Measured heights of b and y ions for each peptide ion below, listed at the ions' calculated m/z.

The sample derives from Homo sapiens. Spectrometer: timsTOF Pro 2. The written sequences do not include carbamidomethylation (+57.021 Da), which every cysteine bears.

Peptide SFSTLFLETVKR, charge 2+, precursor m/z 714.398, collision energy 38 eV
423.187 / 179 b(4)
503.330 / 970 y(4)
536.271 / 164 b(5)
632.373 / 567 y(5)
745.457 / 851 y(6)
796.424 / 567 b(7)
892.525 / 1000 y(7)
1005.609 / 657 y(8)
1106.657 / 478 y(9)
1193.689 / 672 y(10)

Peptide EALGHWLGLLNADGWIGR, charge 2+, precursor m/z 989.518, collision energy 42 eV
314.171 / 746 b(3)
508.251 / 851 b(5)
588.325 / 388 y(5)
694.331 / 149 b(6)
703.352 / 1000 y(6)
807.415 / 731 b(7)
864.436 / 164 b(8)
888.432 / 343 y(8)
977.520 / 642 b(9)
1001.516 / 582 y(9)
1090.604 / 612 b(10)
1114.600 / 164 y(10)
1171.622 / 925 y(11)
1204.647 / 702 b(11)
1284.706 / 149 y(12)
1390.711 / 328 b(13)
1447.733 / 403 b(14)
1470.785 / 776 y(13)

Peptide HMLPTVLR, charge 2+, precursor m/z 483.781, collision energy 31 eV
269.107 / 557 b(2)
288.203 / 152 y(2)
382.191 / 443 b(3)
387.271 / 456 y(3)
488.319 / 139 y(4)
580.291 / 127 b(5)
585.372 / 949 y(5)
679.360 / 316 b(6)
698.456 / 1000 y(6)
829.496 / 684 y(7)

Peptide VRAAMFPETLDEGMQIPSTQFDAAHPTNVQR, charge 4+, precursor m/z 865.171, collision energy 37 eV
303.178 / 725 y(2)
502.255 / 663 b(9)²⁺
516.289 / 150 y(4)
529.292 / 150 b(5)
558.797 / 612 b(10)²⁺
616.311 / 812 b(11)²⁺
628.313 / 562 y(11)²⁺
676.360 / 925 b(6)
680.832 / 262 b(12)²⁺
709.343 / 288 b(13)²⁺
714.389 / 1000 y(6)
742.866 / 312 y(13)²⁺
774.863 / 587 b(14)²⁺
786.382 / 125 y(14)²⁺
834.908 / 538 y(15)²⁺
838.892 / 612 b(15)²⁺
851.448 / 562 y(7)
895.434 / 763 b(16)²⁺
902.455 / 363 b(8)
955.479 / 525 y(17)²⁺
1003.503 / 600 b(9)
1049.510 / 262 y(19)²⁺
1108.549 / 488 y(10)
1171.545 / 125 y(21)²⁺
1231.614 / 688 b(11)
1383.676 / 300 y(12)
1417.678 / 387 b(13)
1548.719 / 312 b(14)
1571.756 / 250 y(14)

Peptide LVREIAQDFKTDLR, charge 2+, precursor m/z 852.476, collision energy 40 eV
288.203 / 842 y(2)
779.441 / 175 y(6)
810.483 / 1000 b(7)
925.510 / 982 b(8)
1093.564 / 404 y(9)
1335.690 / 175 y(11)
1416.748 / 597 b(12)

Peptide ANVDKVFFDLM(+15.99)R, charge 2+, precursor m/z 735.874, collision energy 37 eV
285.156 / 1000 b(3)
322.154 / 190 y(2)
400.183 / 291 b(4)
435.238 / 165 y(3)
528.278 / 481 b(5)
550.265 / 987 y(4)
627.346 / 759 b(6)
697.334 / 392 y(5)
774.414 / 456 b(7)
844.402 / 861 y(6)
943.471 / 747 y(7)
1036.510 / 646 b(9)
1071.566 / 152 y(8)
1149.594 / 519 b(10)
1186.593 / 190 y(9)
1285.661 / 139 y(10)

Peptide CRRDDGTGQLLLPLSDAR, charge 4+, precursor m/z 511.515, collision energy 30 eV
246.156 / 181 y(2)
294.637 / 188 b(4)²⁺
317.139 / 144 b(2)
329.680 / 170 y(6)²⁺
352.151 / 141 b(5)²⁺
361.183 / 36 y(3)
431.185 / 79 b(7)²⁺
448.215 / 220 y(4)
459.696 / 235 b(8)²⁺
473.240 / 83 b(3)
523.725 / 888 b(9)²⁺
561.299 / 97 y(5)
580.267 / 415 b(10)²⁺
588.267 / 155 b(4)
636.809 / 271 b(11)²⁺
658.352 / 1000 y(6)
693.351 / 263 b(12)²⁺
703.294 / 36 b(5)
771.436 / 159 y(7)
1159.527 / 79 b(10)

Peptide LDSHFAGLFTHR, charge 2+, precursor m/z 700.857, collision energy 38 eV
453.209 / 344 b(4)
560.294 / 1000 y(4)
600.278 / 426 b(5)
671.315 / 721 b(6)
728.336 / 672 b(7)
730.399 / 361 y(6)
801.437 / 787 y(7)
948.505 / 443 y(8)
1226.595 / 361 b(11)

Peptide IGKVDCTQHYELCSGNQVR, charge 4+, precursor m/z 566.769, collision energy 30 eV
274.187 / 195 y(2)
398.276 / 356 b(4)
402.246 / 687 y(3)
410.690 / 508 y(7)²⁺
467.232 / 636 y(8)²⁺
513.303 / 85 b(5)
516.289 / 203 y(4)
520.253 / 483 b(9)²⁺
531.753 / 712 y(9)²⁺
573.310 / 568 y(5)
601.785 / 93 b(10)²⁺
660.342 / 754 y(6)
666.306 / 1000 b(11)²⁺
673.334 / 93 b(6)
722.848 / 85 b(12)²⁺
820.373 / 432 y(7)
902.440 / 195 b(8)
933.457 / 525 y(8)
1062.500 / 85 y(9)
1202.562 / 212 b(10)
1331.605 / 85 b(11)